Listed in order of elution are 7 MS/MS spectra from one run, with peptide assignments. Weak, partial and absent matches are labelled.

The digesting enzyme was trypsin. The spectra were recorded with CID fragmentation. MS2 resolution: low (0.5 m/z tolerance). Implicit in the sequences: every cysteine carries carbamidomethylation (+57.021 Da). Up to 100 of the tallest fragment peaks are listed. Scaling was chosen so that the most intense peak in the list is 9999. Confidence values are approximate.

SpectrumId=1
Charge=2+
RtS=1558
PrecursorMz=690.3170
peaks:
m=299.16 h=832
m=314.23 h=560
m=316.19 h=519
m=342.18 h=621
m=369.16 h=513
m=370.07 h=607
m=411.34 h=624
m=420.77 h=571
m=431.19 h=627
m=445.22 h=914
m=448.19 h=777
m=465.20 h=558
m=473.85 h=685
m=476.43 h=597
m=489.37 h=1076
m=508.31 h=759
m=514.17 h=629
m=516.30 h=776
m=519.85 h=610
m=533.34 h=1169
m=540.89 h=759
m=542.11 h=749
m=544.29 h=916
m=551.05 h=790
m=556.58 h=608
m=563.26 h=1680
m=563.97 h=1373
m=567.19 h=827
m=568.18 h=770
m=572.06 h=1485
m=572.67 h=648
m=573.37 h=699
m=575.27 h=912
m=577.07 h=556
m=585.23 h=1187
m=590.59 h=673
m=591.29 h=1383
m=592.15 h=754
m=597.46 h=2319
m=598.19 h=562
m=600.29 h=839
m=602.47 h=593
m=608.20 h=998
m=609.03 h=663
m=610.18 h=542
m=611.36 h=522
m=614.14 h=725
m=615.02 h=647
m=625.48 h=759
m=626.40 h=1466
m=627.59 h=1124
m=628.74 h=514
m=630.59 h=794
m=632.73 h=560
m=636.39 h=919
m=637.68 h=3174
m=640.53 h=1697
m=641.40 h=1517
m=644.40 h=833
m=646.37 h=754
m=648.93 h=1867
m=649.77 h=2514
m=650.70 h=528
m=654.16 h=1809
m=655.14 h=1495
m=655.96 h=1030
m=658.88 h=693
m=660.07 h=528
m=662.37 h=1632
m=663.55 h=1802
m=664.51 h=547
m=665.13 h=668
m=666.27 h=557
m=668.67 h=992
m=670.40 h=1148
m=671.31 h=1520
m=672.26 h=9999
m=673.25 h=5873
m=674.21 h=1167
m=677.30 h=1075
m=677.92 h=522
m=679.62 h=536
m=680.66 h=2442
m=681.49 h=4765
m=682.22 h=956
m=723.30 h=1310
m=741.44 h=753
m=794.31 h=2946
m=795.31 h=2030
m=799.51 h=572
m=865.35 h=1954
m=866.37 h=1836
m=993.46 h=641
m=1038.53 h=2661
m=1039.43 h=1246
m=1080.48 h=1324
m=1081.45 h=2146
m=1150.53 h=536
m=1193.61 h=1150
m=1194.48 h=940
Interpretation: GQLSQAACDDSVK at M+1 (very high, 99%)
Fragment ions:
299.16,b3
316.19,y3-NH3
369.16,b4-NH3
431.19,y4-NH3
448.19,y4
514.17,b5
563.26,y5
567.19,b6-H2O
585.23,b6
597.46,y11++
680.66,parent-H2O++
723.30,y6
794.31,y7
865.35,y8
993.46,y9
1080.48,y10
1193.61,y11
1194.48,y11 isotope

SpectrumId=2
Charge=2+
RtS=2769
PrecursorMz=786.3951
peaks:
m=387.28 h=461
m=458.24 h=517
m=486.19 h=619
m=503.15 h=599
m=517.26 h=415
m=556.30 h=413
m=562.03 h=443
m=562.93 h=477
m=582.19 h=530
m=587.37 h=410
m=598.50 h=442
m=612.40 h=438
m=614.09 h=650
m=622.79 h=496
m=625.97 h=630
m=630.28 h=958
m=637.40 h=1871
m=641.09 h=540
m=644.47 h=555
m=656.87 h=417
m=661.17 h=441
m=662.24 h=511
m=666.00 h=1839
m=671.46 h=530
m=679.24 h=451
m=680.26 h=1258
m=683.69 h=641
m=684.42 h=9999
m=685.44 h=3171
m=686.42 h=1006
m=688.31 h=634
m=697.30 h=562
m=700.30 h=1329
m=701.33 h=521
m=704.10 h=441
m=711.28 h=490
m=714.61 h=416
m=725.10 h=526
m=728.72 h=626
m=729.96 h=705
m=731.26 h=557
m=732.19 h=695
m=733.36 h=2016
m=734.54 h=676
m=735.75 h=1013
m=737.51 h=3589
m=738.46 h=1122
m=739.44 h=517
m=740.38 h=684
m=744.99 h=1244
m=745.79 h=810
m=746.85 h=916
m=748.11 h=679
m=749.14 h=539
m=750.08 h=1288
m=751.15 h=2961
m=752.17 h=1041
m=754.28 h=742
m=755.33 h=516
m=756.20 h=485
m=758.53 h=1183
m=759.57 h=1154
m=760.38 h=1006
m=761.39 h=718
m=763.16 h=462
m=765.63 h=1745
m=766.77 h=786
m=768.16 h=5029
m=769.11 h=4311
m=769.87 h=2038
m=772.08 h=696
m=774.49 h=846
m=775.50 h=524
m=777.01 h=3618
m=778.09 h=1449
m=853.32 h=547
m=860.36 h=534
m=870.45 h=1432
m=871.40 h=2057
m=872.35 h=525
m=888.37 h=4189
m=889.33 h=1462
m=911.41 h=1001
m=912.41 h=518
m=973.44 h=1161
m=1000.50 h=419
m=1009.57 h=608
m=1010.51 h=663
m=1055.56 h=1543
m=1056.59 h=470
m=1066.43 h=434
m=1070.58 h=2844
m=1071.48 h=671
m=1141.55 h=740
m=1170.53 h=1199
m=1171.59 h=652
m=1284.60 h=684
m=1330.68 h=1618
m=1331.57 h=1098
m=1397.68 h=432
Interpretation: LQCN(deam)GSQVPEAVLR (very high, 99%)
Fragment ions:
387.28,y3
458.24,y4
517.26,b4
556.30,b5-H2O
587.37,y5
661.17,b6
666.00,y12++
684.42,y6
685.44,y6 isotope
777.01,parent-H2O++
860.36,a8
870.45,b8-H2O
871.40,b8-NH3
872.35,b8-NH3 isotope
888.37,b8
889.33,b8 isotope
911.41,y8
912.41,y8 isotope
1055.56,y10
1056.59,y10 isotope
1170.53,y11
1171.59,y11 isotope
1284.60,b12
1330.68,y12
1331.57,y12 isotope
1397.68,b13

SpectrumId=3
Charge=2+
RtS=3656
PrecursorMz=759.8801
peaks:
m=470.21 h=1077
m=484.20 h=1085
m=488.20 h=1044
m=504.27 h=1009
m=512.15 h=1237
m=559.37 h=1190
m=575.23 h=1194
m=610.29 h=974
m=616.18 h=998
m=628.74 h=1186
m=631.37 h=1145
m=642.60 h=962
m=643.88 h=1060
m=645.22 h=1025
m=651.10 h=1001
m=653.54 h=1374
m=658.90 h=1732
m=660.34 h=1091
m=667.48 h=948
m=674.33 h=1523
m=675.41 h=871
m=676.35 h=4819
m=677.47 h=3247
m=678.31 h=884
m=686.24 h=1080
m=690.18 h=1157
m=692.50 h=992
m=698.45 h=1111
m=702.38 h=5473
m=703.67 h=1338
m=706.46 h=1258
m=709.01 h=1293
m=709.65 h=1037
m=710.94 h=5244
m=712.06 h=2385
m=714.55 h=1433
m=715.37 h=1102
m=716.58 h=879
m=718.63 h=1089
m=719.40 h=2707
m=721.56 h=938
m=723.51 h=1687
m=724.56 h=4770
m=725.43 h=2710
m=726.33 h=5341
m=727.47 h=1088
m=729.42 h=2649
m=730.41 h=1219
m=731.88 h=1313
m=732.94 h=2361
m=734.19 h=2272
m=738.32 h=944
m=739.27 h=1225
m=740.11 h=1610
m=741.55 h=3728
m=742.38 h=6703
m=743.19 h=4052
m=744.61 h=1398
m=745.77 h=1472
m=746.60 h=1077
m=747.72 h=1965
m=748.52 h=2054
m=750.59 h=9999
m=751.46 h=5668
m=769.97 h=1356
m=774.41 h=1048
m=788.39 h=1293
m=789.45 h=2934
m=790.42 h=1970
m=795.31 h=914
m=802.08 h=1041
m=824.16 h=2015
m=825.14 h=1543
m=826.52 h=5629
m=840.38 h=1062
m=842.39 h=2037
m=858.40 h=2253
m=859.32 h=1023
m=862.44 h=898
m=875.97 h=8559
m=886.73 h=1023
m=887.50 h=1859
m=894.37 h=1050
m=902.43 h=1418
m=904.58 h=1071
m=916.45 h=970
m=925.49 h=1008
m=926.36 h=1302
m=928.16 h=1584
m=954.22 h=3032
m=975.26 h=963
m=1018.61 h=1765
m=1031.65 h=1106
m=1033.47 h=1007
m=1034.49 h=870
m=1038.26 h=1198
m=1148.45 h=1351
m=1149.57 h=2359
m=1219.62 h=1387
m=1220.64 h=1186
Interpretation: NPSADMLLTADELK at M+1 (very high, 99%)
Fragment ions:
504.27,y4
575.23,y5
616.18,b6
676.35,y6
702.38,y13++
729.42,b7
730.41,b7 isotope
750.59,parent-H2O++
789.45,y7
842.39,b8
902.43,y8
925.49,b9-H2O
1033.47,y9
1148.45,y10
1219.62,y11
1220.64,y11 isotope

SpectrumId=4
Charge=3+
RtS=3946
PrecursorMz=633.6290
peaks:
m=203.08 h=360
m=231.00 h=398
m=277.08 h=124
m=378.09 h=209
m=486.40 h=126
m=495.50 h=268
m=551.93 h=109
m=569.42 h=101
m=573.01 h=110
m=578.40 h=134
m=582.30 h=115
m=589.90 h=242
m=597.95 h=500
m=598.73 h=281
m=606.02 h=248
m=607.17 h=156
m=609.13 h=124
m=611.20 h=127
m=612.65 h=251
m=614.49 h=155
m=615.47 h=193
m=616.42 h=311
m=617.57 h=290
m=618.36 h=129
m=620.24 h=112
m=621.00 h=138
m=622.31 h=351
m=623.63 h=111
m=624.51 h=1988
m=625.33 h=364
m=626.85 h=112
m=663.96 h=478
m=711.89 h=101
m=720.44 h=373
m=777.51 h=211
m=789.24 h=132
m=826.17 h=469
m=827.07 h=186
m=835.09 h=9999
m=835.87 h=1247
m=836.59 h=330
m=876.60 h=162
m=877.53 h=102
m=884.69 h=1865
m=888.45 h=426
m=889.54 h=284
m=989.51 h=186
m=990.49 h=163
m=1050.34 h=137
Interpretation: MVN(deam)NIYLNFDAFHGDK (moderate, 65%); MVNN(deam)IYLNFDAFHGDK (very low, 30%)
Fragment ions (first sequence):
203.08,a2
231.00,b2
663.96,y11++
720.44,y12++
777.51,y13++
835.09,y14++
884.69,y15++

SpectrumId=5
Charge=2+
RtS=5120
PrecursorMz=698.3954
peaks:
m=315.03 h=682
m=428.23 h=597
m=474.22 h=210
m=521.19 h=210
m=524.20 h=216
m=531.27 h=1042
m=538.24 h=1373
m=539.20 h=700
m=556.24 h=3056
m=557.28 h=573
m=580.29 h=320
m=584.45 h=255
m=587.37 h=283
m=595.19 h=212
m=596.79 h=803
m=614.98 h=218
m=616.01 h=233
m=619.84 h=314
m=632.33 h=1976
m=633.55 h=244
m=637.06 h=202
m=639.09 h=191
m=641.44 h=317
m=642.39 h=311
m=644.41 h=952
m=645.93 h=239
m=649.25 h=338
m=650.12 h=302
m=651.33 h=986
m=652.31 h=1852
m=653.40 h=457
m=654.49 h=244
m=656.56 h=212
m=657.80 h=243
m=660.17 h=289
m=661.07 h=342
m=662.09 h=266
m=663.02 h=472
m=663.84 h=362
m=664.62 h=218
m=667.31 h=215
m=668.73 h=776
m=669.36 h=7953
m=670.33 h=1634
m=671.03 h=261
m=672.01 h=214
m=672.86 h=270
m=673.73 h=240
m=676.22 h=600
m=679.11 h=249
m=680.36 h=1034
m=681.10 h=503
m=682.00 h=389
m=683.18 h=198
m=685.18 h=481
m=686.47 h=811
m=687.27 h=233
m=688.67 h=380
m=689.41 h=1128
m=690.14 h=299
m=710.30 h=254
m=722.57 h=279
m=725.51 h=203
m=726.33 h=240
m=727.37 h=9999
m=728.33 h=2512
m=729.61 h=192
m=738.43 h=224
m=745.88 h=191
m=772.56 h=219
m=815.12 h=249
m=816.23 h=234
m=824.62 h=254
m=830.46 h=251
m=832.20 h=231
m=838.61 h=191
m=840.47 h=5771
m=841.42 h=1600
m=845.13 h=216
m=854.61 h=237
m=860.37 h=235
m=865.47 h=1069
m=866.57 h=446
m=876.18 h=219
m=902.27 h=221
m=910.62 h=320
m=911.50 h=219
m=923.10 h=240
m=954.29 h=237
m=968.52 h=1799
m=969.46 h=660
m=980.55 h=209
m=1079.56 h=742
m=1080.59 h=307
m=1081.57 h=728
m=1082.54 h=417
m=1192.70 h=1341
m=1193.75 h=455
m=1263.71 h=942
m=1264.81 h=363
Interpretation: NSILGALPVDVIAN (high, 85%); NSILGALPVDVLAN (very low, 15%)
Fragment ions (first sequence):
428.23,b4
531.27,y5
538.24,b6-H2O
556.24,b6
557.28,b6 isotope
651.33,b7-H2O
652.31,b7-NH3
653.40,b7-NH3 isotope
669.36,b7
670.33,b7 isotope
689.41,parent-H2O++
710.30,y7-NH3
727.37,y7
728.33,y7 isotope
738.43,a8
840.47,y8
841.42,y8 isotope
865.47,b9
866.57,b9 isotope
968.52,y10
969.46,y10 isotope
980.55,b10
1079.56,b11
1080.59,b11 isotope
1081.57,y11
1082.54,y11 isotope
1192.70,b12
1193.75,b12 isotope
1263.71,b13
1264.81,b13 isotope

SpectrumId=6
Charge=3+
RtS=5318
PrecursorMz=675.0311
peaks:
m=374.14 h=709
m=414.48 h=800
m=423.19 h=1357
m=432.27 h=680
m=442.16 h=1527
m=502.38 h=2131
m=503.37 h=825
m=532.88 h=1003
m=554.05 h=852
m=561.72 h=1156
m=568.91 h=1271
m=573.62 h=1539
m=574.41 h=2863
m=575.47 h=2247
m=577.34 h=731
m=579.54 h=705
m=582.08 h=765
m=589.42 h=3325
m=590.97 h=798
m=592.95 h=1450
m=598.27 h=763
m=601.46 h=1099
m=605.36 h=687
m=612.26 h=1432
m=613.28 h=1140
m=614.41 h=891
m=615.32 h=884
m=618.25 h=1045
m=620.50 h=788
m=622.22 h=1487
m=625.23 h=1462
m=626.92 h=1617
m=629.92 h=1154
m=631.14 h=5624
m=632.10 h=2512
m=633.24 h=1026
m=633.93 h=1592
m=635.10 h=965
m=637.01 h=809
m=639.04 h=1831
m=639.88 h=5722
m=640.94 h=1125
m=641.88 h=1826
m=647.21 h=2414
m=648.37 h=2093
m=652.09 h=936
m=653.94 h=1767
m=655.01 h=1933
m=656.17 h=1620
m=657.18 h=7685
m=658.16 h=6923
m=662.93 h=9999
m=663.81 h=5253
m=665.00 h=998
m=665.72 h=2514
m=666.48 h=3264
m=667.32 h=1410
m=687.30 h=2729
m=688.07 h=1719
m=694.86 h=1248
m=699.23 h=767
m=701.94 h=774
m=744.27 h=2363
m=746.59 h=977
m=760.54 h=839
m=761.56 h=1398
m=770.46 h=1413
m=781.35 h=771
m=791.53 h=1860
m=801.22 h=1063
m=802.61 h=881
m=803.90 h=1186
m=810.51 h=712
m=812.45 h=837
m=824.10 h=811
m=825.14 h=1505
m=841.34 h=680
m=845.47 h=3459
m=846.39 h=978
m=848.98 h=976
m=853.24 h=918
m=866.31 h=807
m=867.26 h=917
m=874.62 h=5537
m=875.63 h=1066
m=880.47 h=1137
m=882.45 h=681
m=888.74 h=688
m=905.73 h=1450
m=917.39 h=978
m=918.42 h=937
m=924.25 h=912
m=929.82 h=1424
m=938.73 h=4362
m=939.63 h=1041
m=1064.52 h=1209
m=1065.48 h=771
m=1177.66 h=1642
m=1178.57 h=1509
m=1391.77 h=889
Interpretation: LGSWNVIM(ox)FLTLEQVQK at M+1 (very high, 99%)
Fragment ions:
374.14,y3
532.88,b9++
589.42,b10++
626.92,y10++
631.14,y5
632.10,y5 isotope
639.88,b11++
657.18,b6
744.27,y6
770.46,b7
825.14,b14++
845.47,y7
846.39,y7 isotope
874.62,b15++
917.39,b8
938.73,b16++
1064.52,b9
1065.48,b9 isotope

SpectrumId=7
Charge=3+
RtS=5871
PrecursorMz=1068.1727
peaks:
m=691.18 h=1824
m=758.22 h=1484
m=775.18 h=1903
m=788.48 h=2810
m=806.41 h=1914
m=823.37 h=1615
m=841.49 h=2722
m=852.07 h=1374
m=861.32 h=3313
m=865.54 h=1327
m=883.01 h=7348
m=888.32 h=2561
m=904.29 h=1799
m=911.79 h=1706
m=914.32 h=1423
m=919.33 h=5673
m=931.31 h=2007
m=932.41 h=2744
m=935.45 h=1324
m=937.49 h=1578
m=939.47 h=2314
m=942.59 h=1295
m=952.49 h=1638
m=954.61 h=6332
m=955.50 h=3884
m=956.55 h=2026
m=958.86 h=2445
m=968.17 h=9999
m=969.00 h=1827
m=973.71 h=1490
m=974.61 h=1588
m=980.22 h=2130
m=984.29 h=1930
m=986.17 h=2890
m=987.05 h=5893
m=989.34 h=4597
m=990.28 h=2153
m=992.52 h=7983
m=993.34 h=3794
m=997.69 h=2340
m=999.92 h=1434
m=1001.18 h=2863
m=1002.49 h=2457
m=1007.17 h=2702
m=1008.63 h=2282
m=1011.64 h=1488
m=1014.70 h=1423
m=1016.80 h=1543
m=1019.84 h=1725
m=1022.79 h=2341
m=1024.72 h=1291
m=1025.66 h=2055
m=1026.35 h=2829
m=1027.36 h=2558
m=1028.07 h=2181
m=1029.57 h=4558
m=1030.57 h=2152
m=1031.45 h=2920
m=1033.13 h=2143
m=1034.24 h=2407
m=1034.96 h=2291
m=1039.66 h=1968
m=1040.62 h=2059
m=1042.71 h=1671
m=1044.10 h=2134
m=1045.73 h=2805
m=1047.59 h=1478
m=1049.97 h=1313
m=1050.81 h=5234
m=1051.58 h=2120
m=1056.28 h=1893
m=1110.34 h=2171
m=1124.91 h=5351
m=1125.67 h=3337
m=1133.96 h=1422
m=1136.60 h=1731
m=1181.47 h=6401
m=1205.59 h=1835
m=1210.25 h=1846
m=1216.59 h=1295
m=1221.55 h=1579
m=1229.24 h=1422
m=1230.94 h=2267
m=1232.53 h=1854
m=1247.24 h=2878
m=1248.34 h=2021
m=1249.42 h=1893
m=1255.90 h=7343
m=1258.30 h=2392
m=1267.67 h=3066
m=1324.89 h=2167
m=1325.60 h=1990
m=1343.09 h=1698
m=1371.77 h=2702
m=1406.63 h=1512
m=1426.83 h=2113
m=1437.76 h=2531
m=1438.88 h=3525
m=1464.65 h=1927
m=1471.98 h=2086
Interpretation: ELAELDAVLAELGISENTSDAAQDGNNNAEK at M+1 (high, 85%)
Fragment ions:
841.49,b8
861.32,y8
883.01,y17++
939.47,y18++
954.61,b9
955.50,b9 isotope
968.17,y19++
989.34,y9
990.28,y9 isotope
1024.72,y20++
1025.66,b10
1124.91,y22++
1136.60,b11-H2O
1181.47,y23++
1267.67,b12
1437.76,b14